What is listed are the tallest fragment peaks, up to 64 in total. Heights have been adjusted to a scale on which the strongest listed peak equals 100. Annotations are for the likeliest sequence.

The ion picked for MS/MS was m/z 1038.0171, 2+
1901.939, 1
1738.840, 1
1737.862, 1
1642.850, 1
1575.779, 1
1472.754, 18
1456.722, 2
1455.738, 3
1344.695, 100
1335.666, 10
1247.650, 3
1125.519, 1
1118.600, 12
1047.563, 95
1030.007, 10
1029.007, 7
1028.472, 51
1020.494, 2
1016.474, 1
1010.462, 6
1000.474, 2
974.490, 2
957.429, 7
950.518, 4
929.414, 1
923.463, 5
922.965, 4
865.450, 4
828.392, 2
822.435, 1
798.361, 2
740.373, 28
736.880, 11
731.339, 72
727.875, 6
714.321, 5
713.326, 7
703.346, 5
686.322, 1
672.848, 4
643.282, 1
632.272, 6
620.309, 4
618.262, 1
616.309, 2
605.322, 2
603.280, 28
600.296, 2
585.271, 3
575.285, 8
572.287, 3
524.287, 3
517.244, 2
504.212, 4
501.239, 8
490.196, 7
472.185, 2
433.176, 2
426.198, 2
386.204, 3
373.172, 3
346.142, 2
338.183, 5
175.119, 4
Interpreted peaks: y1+ +R (175.119), y2+ +Y (338.183), y3+ +Y (501.239), y4+ +A (572.287), y6+ +PA (740.373), y8+ +PL (950.518), y9+ +P (1047.563), y9++ (524.287), y10+ +A (1118.600), y11+ +E (1247.650), y12+ +P (1344.695), y12++ (672.848), y13+ +Q (1472.754), y13++ (736.880), y15+ +GI (1642.850), y16++ +S (865.450), y17++ +D (922.965), b3+ +MVD (346.142), b4+ +S (433.176), b5+ +G (490.196), b6+ +I (603.280), b7+ +Q (731.339), b8+ +P (828.392), b9+ +E (957.429), b10+ +A (1028.472), b11+ +P (1125.519), b13+ +PL (1335.666), b17+ (1737.862), y13-NH3+ (1455.738), y13-H2O++ (727.875), b5-H2O+ (472.185), b6-H2O+ (585.271), b7-H2O+ (713.326), b7-NH3+ (714.321), b10-H2O+ (1010.462), a6+ (575.285), a7+ (703.346), a10+ (1000.474), parent-H2O++ (1029.007), DSGI internal (373.172), SGIQ internal (386.204), QPEA internal (426.198), y17++ iso1 (923.463)
Candidate: MVDSGIQPEAPPLPAAYYR
Probability correct: 99%
Modifications: none
Molecular formula: C94H143N23O28S
Calculated monoisotopic mass: 2074.0194 Da
Error: +0.1 ppm
Stretches of unproven order: M1-V2, P12-L13, P14-A15

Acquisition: Experimental condition: run type: standard. Peptides were fragmented with HCD. The sample consists of synthetic peptides.